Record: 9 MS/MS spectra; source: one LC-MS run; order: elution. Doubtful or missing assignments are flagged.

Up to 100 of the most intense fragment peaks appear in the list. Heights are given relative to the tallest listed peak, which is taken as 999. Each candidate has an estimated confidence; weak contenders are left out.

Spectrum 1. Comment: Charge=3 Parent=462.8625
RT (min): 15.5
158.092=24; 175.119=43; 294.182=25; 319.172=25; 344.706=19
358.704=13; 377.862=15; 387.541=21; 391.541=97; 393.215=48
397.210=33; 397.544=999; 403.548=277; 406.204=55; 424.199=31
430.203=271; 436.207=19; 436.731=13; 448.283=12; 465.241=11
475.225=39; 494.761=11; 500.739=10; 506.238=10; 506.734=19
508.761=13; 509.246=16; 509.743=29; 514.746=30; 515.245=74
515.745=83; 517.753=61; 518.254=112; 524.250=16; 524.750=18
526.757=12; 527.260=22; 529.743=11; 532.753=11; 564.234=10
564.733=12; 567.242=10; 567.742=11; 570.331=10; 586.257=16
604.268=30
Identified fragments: y1 at 175.119, y3 at 319.172, y4 at 406.204, y1-NH3 at 158.092, y5-H3PO4 at 475.225, y6-H3PO4 at 604.268, b3-H3PO4 2+ at 294.182, b4-H3PO4 2+ at 358.704, p-H3PO4 3+ at 430.203
Leading candidate: (+304.21)-GS(+79.97)RES(+79.97)SGSR
Certainty: very likely
Other possibilities: (+304.21)-GS(+79.97)RESS(+79.97)GSR (long shot)
Calculated monoisotopic mass: 1385.5662 Da; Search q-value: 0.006; Source protein: Bcl-2-associated transcription factor 1 (BCLAF1, Q9NYF8)

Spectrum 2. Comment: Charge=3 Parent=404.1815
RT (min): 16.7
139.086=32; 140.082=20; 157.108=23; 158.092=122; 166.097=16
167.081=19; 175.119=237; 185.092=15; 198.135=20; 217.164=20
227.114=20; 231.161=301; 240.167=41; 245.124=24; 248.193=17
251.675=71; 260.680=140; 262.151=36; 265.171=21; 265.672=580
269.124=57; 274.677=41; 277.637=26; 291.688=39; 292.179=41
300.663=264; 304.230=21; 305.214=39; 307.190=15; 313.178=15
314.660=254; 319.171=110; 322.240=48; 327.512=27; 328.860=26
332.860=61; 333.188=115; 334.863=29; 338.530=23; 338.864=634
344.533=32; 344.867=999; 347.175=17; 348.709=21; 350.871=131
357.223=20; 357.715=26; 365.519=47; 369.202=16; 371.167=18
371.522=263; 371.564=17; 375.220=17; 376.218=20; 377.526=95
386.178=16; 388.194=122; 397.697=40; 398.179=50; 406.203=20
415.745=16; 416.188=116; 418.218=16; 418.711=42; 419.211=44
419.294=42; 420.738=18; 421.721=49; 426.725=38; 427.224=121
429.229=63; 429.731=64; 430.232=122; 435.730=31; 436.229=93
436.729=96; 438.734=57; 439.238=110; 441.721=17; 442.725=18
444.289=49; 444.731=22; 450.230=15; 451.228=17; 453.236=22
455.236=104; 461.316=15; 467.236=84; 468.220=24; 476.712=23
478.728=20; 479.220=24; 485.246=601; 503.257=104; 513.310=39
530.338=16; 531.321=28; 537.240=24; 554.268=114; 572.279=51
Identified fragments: y1 at 175.119, y2 at 262.151, y3 at 319.171, b1 at 461.316, b1 2+ at 231.161, b2 2+ at 314.660, y1-H2O at 157.108, y1-NH3 at 158.092, y2-NH3 at 245.124, y4-H3PO4 at 388.194, y5-H3PO4 at 485.246, b2-H3PO4 at 530.338, b2-H3PO4 2+ at 265.672, b4-H3PO4 2+ at 397.697, p-H3PO4 3+ at 371.522, p-H2O 3+ at 398.179, tag ion at 305.214
Leading candidate: (+304.21)-RS(+79.97)PS(+79.97)GSR
Certainty: near certain
Calculated monoisotopic mass: 1209.5229 Da; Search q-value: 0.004

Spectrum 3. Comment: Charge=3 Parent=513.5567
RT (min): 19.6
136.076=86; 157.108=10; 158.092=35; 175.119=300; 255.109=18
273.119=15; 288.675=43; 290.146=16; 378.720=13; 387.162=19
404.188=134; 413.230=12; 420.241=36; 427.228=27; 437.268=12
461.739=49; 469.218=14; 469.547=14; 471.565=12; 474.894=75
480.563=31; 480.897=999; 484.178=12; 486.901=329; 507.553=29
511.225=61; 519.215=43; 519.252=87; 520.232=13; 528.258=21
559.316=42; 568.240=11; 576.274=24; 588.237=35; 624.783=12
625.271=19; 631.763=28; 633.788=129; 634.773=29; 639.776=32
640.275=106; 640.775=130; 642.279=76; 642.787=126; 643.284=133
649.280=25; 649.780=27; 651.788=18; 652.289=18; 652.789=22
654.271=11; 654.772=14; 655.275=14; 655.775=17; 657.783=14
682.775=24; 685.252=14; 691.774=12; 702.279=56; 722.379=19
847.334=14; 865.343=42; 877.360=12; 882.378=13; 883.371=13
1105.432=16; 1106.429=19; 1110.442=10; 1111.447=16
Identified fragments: y1 at 175.119, y2 at 290.146, y3 at 404.188, y4 at 519.215, b1 at 420.241, b2 2+ at 288.675, b4 2+ at 427.228, b6 2+ at 568.240, b8 2+ at 682.775, y1-H2O at 157.108, y1-NH3 at 158.092, y2-NH3 at 273.119, y3-NH3 at 387.162, y5-H3PO4 at 588.237, y6-H3PO4 at 702.279, y7-H3PO4 at 865.343, y8-H3PO4 2+ at 511.225, b2-NH3 at 559.316, b3-NH3 at 722.379, b5-H3PO4 2+ at 461.739, b6-H3PO4 2+ at 519.252, b7-H3PO4 2+ at 576.274, b8-H3PO4 2+ at 633.788, p-H3PO4 3+ at 480.897, p-H2O 3+ at 507.553, immonium Y at 136.076
Leading candidate: (+304.21)-DRYNS(+79.97)DNDR
Certainty: near certain
Calculated monoisotopic mass: 1537.6483 Da; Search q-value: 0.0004; Source protein: RNA-binding protein 15 (RBM15, Q96T37)

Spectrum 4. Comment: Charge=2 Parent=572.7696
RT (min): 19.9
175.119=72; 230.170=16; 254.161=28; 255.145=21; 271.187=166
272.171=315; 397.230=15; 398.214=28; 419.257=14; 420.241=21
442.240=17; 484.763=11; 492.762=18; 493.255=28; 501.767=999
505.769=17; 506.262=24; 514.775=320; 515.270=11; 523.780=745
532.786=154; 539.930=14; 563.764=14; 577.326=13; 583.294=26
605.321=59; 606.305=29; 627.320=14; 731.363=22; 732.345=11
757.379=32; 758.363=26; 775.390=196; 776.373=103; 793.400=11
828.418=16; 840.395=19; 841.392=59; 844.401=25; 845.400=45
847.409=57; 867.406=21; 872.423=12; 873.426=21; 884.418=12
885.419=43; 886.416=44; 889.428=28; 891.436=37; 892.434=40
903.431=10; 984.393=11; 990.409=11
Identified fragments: y1 at 175.119, y2 at 272.171, b1 at 419.257, b3 at 605.321, y2-H2O at 254.161, y2-NH3 at 255.145, y4-H3PO4 at 442.240, b5-H3PO4 at 775.390, a3 at 577.326, p-H3PO4 2+ at 523.780, p-H2O 2+ at 563.764
Leading candidate: (+304.21)-NGETS(+79.97)PR
Certainty: very likely
Calculated monoisotopic mass: 1143.5246 Da; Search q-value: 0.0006; Source protein: Gamma-adducin (ADD3, Q9UEY8)

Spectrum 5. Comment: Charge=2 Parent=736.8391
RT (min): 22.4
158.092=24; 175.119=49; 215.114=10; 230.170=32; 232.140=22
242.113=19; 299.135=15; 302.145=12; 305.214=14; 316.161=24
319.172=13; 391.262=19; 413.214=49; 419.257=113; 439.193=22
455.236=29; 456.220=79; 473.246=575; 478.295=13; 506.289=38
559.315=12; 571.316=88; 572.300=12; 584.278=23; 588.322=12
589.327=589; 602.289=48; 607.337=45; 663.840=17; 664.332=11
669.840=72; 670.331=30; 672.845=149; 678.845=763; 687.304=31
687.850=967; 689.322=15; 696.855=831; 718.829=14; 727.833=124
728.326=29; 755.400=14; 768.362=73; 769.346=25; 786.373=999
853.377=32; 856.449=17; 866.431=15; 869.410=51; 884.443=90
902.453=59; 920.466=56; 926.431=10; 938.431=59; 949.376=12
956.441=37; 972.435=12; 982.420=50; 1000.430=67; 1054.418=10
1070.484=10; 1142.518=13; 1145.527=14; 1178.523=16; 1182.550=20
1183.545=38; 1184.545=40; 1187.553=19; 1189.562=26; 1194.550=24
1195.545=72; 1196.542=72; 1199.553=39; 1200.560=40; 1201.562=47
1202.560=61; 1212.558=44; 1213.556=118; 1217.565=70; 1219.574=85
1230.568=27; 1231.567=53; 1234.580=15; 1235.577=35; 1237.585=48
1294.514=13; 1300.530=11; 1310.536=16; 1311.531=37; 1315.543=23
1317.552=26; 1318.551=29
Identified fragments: y1 at 175.119, y2 at 232.140, y3 at 319.172, y5 at 473.246, y6 at 602.289, y7 at 689.322, y8 at 786.373, y10 at 1054.418, b1 at 419.257, b2 at 506.289, b3 at 687.304, b6 at 1000.430, y1-NH3 at 158.092, y2-NH3 at 215.114, y3-NH3 at 302.145, y5-H2O at 455.236, y5-NH3 at 456.220, y6-H2O at 584.278, y8-H2O at 768.362, y8-NH3 at 769.346, y9-H3PO4 at 869.410, y9-H2O at 949.376, y10-H3PO4 at 956.441, b3-H3PO4 at 589.327, b5-H2O at 853.377, b6-H3PO4 at 902.453, b6-H2O at 982.420, a1 at 391.262, a2 at 478.295, a6 at 972.435, p-H3PO4 2+ at 687.850, p-H2O 2+ at 727.833, p-NH3 2+ at 728.326, int. PGS at 242.113, int. PGSG at 299.135, tag ion at 305.214
Leading candidate: (+304.21)-NST(+79.97)PSEPGSGR
Certainty: near certain
Calculated monoisotopic mass: 1471.6629 Da; Source protein: Hepatoma-derived growth factor (HDGF, P51858)

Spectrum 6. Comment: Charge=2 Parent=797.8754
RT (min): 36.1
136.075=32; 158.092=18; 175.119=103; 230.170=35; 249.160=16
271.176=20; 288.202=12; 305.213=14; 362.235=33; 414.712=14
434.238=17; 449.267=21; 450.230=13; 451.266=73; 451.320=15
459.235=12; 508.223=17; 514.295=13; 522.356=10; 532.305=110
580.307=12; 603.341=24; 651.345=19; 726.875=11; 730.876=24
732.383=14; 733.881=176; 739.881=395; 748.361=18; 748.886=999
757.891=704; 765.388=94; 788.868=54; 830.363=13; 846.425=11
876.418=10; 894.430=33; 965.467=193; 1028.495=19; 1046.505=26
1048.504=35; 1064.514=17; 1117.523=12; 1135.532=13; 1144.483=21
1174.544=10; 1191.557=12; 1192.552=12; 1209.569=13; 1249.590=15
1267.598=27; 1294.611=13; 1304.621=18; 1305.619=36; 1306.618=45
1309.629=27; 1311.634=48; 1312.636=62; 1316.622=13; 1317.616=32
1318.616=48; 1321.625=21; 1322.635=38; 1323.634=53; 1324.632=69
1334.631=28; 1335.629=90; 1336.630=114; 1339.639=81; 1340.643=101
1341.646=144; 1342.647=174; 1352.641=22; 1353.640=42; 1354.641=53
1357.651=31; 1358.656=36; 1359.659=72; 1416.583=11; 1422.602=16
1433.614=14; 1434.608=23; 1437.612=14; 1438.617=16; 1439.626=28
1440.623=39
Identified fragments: y1 at 175.119, y2 at 288.202, y3 at 451.266, y4 at 580.307, y5 at 651.345, y6 at 765.388, y7 at 894.430, y8 at 965.467, b1 at 362.235, b2 at 449.267, b5 at 830.363, b8 at 1144.483, y1-NH3 at 158.092, y2-NH3 at 271.176, y3-NH3 at 434.238, y6-NH3 at 748.361, y7-H2O at 876.418, y9-H3PO4 at 1048.504, y10-H3PO4 at 1135.532, b3-H3PO4 at 532.305, b4-H3PO4 at 603.341, b5-H3PO4 at 732.383, b6-H3PO4 at 846.425, b8-H3PO4 at 1046.505, b9-H3PO4 at 1209.569, p-H3PO4 2+ at 748.886, p-H2O 2+ at 788.868, immonium Y at 136.075, tag ion at 305.213
Leading candidate: (+304.21)-GST(+79.97)AENAEYLR
Certainty: near certain
Calculated monoisotopic mass: 1593.7361 Da; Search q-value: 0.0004; Source protein: Epidermal growth factor receptor (EGFR, P00533)

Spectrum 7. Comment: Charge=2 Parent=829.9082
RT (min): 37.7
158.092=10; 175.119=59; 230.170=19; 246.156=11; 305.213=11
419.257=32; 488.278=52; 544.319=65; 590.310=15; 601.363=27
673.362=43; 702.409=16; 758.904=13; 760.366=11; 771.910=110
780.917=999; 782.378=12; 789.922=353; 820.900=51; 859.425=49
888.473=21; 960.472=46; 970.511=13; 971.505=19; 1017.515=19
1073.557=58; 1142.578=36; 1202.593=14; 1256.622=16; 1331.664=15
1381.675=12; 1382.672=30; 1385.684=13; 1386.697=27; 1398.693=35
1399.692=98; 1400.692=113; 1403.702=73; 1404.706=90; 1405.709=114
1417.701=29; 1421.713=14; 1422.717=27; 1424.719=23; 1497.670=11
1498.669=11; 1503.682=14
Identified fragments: y1 at 175.119, y2 at 246.156, y5 at 544.319, y6 at 673.362, y8 at 859.425, y9 at 960.472, y10 at 1073.557, b1 at 419.257, y1-NH3 at 158.092, y11-H3PO4 at 1142.578, b2-H3PO4 at 488.278, b3-H3PO4 at 601.363, b4-H3PO4 at 702.409, b4-H2O at 782.378, b6-H3PO4 at 888.473, b7-H3PO4 at 1017.515, b9-H3PO4 at 1202.593, p-H3PO4 2+ at 780.917, p-H2O 2+ at 820.900, tag ion at 305.213
Leading candidate: (+304.21)-NS(+79.97)LTGEEGQLAR
Certainty: near certain
Calculated monoisotopic mass: 1657.7997 Da; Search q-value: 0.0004; Source protein: Sphingosine-1-phosphate phosphatase 1 (SGPP1, Q9BX95)

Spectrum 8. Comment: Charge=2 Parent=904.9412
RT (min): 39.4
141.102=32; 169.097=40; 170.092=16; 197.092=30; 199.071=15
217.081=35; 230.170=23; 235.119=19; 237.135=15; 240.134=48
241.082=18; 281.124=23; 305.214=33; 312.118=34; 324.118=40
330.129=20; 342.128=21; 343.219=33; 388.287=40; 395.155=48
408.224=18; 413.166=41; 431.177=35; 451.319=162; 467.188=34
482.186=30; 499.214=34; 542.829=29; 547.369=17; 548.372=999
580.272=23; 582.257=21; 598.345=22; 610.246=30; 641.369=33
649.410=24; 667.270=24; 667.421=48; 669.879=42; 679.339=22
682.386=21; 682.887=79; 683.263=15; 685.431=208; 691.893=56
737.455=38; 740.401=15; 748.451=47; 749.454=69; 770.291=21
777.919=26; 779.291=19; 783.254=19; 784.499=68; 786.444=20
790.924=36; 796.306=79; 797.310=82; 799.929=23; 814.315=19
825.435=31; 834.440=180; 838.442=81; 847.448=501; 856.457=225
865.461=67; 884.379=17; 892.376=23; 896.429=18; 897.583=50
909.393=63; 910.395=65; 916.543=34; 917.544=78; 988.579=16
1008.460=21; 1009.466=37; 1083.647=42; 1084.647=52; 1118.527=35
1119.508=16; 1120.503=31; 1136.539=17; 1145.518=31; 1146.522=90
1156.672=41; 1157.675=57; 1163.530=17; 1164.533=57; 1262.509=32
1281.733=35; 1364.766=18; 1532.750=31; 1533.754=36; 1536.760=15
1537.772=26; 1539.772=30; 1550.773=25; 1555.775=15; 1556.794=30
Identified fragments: y1 at 451.319, y2 at 548.372, y3 at 685.431, y4 at 784.499, y5 at 897.583, y7 at 1083.647, b3 at 330.129, b4 at 431.177, b7 at 783.254, y3-H2O at 667.421, b2-H2O at 197.092, b3-H2O at 312.118, b4-H2O at 413.166, b8-H3PO4 at 814.315, b11-H3PO4 at 1163.530, p-NH3 2+ at 896.429, tag ion at 305.214, y7 iso1 at 1084.647
Leading candidate: (+42.01)-ATDTS(+79.97)QGELVHPK(+304.21)
Certainty: likely
Other possibilities: (+42.01)-ATDT(+79.97)SQGELVHPK(+304.21) (long shot)
Source protein: Heterochromatin protein 1-binding protein 3 (HP1BP3, Q5SSJ5)

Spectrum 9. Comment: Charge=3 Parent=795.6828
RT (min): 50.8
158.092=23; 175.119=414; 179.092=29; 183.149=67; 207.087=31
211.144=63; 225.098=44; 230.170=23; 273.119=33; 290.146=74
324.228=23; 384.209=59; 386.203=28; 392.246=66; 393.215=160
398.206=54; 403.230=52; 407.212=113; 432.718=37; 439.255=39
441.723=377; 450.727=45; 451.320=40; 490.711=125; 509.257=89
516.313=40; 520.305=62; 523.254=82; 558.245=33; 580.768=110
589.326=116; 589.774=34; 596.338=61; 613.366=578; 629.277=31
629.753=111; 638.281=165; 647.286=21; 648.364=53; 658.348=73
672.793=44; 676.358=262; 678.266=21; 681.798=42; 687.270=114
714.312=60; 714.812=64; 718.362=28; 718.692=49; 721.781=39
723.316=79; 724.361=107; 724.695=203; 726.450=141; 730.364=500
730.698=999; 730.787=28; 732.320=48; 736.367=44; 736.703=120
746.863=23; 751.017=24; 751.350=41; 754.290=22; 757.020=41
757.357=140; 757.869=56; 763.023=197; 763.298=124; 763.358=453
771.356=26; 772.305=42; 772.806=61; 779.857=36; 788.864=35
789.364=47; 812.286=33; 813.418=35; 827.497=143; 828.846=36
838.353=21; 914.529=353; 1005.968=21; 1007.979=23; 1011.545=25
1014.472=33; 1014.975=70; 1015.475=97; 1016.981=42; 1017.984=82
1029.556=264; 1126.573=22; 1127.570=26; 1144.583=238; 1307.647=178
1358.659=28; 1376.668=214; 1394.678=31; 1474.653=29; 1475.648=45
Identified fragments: y1 at 175.119, y2 at 290.146, y3 at 403.230, y4 at 516.313, y5 at 613.366, y6 at 726.450, y7 at 827.497, y8 at 914.529, y9 at 1029.556, y10 at 1144.583, y11 at 1307.647, y12 at 1474.653, b1 at 392.246, b2 at 520.305, y1-NH3 at 158.092, y2-NH3 at 273.119, y3-NH3 at 386.203, y5-NH3 at 596.338, y9-H2O at 1011.545, y10-H2O at 1126.573, y12-H3PO4 at 1376.668, b3-H3PO4 at 589.326, b4-H3PO4 at 676.358, b5-H3PO4 at 813.418, b5-H3PO4 2+ at 407.212, b6-H3PO4 2+ at 490.711, b8-H3PO4 2+ at 629.753, b9-H3PO4 2+ at 687.270, b10-H3PO4 2+ at 730.787, p-H3PO4 3+ at 763.023, int. LP-CO at 183.149, int. SH-H2O at 207.087, int. LP at 211.144, int. SH at 225.098, int. LPL at 324.228, int. PLID at 439.255, p-H3PO4 3+ iso1 at 763.358, y10-H2O iso1 at 1127.570, y12 iso1 at 1475.648
Leading candidate: (+304.21)-SQS(+79.97)SHS(+79.97)YDDSTLPLIDR
Certainty: likely
Other possibilities: (+304.21)-SQSS(+79.97)HS(+79.97)YDDSTLPLIDR (long shot)
Source protein: Catenin delta-1 (CTNND1, O60716)

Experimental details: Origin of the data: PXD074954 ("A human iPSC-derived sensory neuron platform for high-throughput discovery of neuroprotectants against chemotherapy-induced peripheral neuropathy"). Source species: Homo sapiens. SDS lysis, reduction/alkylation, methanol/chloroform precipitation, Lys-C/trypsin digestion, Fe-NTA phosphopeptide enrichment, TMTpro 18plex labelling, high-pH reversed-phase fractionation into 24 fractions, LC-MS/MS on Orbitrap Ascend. Experimental condition: run type: fraction series; extract: Fe-NTA phosphopeptide enrichment; fraction: 17. Digested with trypsin. Spectra from Orbitrap Ascend, fragmentation method HCD.